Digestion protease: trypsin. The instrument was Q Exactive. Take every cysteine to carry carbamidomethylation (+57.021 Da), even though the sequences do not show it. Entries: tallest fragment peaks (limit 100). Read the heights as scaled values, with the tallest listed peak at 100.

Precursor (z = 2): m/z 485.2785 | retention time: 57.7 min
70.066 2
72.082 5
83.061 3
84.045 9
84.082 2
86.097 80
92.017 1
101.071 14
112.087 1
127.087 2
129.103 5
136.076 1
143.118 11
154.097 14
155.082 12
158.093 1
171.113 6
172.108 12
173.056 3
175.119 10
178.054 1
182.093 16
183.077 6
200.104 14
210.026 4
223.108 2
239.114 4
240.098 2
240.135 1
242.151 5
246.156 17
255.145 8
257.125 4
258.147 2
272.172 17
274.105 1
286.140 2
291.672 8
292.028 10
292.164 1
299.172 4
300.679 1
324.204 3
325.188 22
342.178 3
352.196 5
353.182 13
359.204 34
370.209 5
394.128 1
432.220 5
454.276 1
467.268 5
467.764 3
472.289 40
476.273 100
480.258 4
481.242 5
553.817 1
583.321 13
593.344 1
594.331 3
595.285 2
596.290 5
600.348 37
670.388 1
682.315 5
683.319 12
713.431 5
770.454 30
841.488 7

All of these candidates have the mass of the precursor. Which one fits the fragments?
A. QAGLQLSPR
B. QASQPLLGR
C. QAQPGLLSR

A = QAGLQLSPR.

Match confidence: secure
Peak labels: 175.119 y(1) | 272.172 y(2) | 359.204 y(3) | 472.289 y(4) | 600.348 y(5) | 300.679 y(5)++ | 713.431 y(6) | 770.454 y(7) | 841.488 y(8) | 200.104 b(2) | 257.125 b(3) | 370.209 b(4) | 158.093 y(1)-NH3 | 255.145 y(2)-NH3 | 342.178 y(3)-NH3 | 454.276 y(4)-H2O | 583.321 y(5)-NH3 | 291.672 y(5)-H2O++ | 292.164 y(5)-NH3++ | 182.093 b(2)-H2O | 183.077 b(2)-NH3 | 239.114 b(3)-H2O | 240.098 b(3)-NH3 | 352.196 b(4)-H2O | 353.182 b(4)-NH3 | 480.258 b(5)-H2O | 481.242 b(5)-NH3 | 593.344 b(6)-H2O | 594.331 b(6)-NH3 | 101.071 a(1) | 172.108 a(2) | 476.273 parent-H2O++ | 143.118 int(GL-CO) | 171.113 int(GL) | 242.151 int(LQ) | 299.172 int(GLQ) | 70.066 P immonium | 84.045 Q-NH3 immonium | 86.097 L/I immonium | 112.087 R-NH3 immonium
Probably mixed in: DGLSYADAR (2+), giving 173.056 b(2) | 246.156 y(2) | 286.140 b(3) | 432.220 y(4) | 595.285 y(5) | 682.315 y(6)